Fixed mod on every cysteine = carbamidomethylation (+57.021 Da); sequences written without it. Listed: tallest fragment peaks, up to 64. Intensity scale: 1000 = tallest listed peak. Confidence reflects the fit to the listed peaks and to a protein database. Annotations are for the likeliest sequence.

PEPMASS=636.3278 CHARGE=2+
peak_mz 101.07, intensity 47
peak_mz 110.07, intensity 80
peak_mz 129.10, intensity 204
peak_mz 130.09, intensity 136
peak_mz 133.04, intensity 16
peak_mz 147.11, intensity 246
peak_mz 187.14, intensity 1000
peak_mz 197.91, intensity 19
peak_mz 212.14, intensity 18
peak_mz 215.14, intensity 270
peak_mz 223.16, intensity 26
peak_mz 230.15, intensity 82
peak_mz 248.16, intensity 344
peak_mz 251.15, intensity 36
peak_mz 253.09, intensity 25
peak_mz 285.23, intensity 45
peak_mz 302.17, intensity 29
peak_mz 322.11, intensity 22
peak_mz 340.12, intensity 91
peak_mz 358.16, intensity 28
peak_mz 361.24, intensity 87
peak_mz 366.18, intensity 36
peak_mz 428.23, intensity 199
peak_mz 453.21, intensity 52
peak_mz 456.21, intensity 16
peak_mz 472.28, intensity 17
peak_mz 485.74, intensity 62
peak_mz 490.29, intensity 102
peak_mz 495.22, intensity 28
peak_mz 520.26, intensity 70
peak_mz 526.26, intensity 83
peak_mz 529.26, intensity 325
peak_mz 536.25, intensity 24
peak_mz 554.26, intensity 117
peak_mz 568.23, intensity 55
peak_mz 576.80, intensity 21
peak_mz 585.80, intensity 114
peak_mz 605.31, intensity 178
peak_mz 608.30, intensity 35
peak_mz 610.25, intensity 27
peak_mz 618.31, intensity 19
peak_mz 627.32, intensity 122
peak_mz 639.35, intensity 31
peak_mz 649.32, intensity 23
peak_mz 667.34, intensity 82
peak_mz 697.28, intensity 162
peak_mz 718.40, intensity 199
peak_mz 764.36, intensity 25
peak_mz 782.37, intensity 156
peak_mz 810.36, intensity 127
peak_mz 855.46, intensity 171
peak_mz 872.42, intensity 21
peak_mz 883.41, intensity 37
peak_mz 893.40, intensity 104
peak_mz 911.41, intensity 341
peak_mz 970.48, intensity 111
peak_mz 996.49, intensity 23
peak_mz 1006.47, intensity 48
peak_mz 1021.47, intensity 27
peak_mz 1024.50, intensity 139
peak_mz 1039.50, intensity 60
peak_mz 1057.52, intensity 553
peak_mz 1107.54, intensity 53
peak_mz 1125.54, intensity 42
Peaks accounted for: 147.11 [y1]; 248.16 [y2]; 361.24 [y3]; 490.29 [y4]; 605.31 [y5]; 718.40 [y6]; 855.46 [y7]; 428.23 [y7 2+]; 970.48 [y8]; 485.74 [y8 2+]; 1057.52 [y9]; 529.26 [y9 2+]; 585.80 [y10 2+]; 215.14 [b2]; 302.17 [b3]; 554.26 [b5]; 667.34 [b6]; 782.37 [b7]; 911.41 [b8]; 456.21 [b8 2+]; 1024.50 [b9]; 1125.54 [b10]; 129.10 [y1-H2O]; 130.09 [y1-NH3]; 230.15 [y2-H2O]; 472.28 [y4-H2O]; 1039.50 [y9-H2O]; 520.26 [y9-H2O 2+]; 576.80 [y10-H2O 2+]; 536.25 [b5-H2O]; 649.32 [b6-H2O]; 764.36 [b7-H2O]; 893.40 [b8-H2O]; 1107.54 [b10-H2O]; 187.14 [a2]; 526.26 [a5]; 639.35 [a6]; 883.41 [a8]; 996.49 [a9]; 627.32 [prec-H2O 2+]; 223.16 [internal-HI-CO]; 251.15 [internal-HI]; 253.09 [internal-DH]; 322.11 [internal-SDH-H2O]; 340.12 [internal-SDH]; 358.16 [internal-IDE]; 366.18 [internal-DHI]; 453.21 [internal-LSDH]; 495.22 [internal-HIDE]; 110.07 [Imm-H]
Proposed sequence: TLSDHIDEITK
Assignment confidence: 99%
Mods: none | Calculated monoisotopic mass: 1270.6405 Da | Matched intensity: 91% | Backbone bonds with an ion: 10 of 10 | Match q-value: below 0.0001 | Peptide ends: one end was not made by the enzyme | Order not fixed by the main ion series: none

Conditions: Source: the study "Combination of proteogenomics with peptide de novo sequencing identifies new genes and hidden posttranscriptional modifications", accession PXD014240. The sample was obtained from Sordaria macrospora. Conditions of this sample: strain: R19027 (wild type); genotype: wild type; genome: PRJNA391581; material: mycelium; time: 7 days; medium: BMM liquid medium; method: trypsin digestion, pH 8. Peptides were generated by digestion with trypsin.